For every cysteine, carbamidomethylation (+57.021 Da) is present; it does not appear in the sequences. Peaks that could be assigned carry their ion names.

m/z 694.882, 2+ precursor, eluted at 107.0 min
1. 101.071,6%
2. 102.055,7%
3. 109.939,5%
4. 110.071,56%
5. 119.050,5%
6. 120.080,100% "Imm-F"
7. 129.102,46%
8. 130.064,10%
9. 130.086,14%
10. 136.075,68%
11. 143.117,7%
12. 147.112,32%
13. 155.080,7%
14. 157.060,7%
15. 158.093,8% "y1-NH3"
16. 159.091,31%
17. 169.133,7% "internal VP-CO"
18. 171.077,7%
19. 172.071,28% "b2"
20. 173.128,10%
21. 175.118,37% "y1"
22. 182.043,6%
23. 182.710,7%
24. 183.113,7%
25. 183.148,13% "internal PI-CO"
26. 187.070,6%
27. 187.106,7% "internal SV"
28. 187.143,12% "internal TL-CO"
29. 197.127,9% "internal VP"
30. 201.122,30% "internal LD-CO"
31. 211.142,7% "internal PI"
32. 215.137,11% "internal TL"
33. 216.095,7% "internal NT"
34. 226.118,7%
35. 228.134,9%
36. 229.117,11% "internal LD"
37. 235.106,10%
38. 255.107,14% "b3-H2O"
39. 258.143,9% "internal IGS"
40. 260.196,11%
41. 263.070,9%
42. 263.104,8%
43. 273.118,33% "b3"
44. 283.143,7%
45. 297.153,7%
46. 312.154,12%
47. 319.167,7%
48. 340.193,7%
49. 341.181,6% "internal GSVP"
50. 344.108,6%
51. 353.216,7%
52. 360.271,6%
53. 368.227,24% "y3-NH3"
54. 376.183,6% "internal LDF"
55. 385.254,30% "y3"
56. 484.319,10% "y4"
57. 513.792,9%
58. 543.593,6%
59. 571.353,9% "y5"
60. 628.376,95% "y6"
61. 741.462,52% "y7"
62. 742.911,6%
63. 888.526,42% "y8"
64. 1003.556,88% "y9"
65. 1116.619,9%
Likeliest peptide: GNTLDFIGSVPIR
Posterior probability: 99%
Mods: none
Calculated mass: 1387.7460 Da
Matched intensity: 59%
Cleavages seen: 10 of 12
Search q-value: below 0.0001
Taxon: Mytilus edulis
Measured neutral mass: 1387.749 Da

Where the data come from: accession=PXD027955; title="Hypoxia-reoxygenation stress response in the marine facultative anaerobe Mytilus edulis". Sample organism: Mytilus edulis. Recorded for this sample: material: digestive gland mitochondria; extract: phosphoprotein enrichment; treatment: normoxic control. Cleavage enzyme: trypsin. Data acquired on Q Exactive.